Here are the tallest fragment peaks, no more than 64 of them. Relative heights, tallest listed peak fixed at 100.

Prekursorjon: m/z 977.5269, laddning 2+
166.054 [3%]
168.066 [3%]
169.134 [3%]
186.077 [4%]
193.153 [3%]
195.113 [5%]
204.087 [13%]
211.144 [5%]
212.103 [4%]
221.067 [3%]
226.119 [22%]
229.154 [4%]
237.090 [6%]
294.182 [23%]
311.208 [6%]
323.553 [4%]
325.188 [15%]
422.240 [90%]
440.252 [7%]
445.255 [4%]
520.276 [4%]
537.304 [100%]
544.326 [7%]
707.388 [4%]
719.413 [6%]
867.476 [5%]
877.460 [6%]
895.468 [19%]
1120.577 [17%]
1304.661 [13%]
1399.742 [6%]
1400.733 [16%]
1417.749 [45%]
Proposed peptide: LPPHVYSTPQPSLPPVQP
P(correct): 99%
Molecular formula: C92H140N22O25; Calculated mass: 1953.0360 Da; Error: +1.7 ppm; Intensity explained: 88%; Measured neutral mass: 1953.039 Da
Ion assignments:
537.304: y5
422.240: y4-H2O
1417.749: b13
294.182: int PPV
226.119: y2-H2O
895.468: b8
1120.577: b10
1400.733: b13-NH3
325.188: y3-H2O
1304.661: b12
440.252: y4
544.326: b5
1399.742: b13-H2O
719.413: y7-H2O
877.460: b8-H2O
195.113: int PP
867.476: a8
211.144: b2
707.388: b6
520.276: y5-NH3
445.255: b4

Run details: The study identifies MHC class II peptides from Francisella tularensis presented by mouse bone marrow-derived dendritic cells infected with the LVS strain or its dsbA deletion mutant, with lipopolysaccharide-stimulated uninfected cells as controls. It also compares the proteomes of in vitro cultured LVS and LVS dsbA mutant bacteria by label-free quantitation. The samples were not digested with a protease. Spectrometer: Q Exactive.